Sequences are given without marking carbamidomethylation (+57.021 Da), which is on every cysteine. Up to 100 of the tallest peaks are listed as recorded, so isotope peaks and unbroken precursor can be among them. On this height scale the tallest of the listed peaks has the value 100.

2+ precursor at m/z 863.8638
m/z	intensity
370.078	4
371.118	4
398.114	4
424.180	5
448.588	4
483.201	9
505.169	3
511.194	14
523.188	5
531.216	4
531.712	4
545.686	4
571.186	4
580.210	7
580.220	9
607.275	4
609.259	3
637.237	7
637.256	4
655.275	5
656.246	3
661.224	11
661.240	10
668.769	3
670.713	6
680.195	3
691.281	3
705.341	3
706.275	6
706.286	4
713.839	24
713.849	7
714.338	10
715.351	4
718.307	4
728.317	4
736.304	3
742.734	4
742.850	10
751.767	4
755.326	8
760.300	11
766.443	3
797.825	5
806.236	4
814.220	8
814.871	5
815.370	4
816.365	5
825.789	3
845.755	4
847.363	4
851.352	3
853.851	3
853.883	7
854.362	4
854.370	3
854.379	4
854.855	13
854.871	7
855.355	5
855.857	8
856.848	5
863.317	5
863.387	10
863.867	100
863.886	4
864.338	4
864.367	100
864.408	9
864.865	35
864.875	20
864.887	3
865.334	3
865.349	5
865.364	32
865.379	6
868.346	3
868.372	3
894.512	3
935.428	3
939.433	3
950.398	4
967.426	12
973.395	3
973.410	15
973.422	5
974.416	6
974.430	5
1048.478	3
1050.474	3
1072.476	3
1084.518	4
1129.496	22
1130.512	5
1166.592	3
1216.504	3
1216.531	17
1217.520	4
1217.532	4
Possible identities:
1) Y[+79.9663]GPLSGVNVVY[+79.9663]DQR - 99%
Protein match: Transformer-2 protein homolog alpha (TRA2A, Q13595); Neutral mass: 1725.713 Da
Explained peaks:
398.114	b3
483.201	a4
511.194	b4
580.220	b5-H2O
637.237	b6-H2O
661.240	y4
713.839	y12^2
714.338	y12^2 isotope
736.304	b7-H2O
760.300	y5
814.871	parent-H3PO4^2
815.370	parent-H3PO4^2 isotope
854.855	parent-H2O^2
855.355	parent-H2O^2 isotope
855.857	parent-H2O^2 2nd isotope
863.867	parent^2
864.367	parent^2 isotope
864.865	parent^2 2nd isotope
864.875	parent^2 2nd isotope
868.346	b8
939.433	a9
950.398	b9-NH3
967.426	b9
973.410	y7
974.416	y7 isotope
1048.478	b10-H2O
1072.476	y8
1129.496	y9
1216.531	y10
1217.532	y10 isotope

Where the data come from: The sample under study is from Homo sapiens. Digestion protease: trypsin.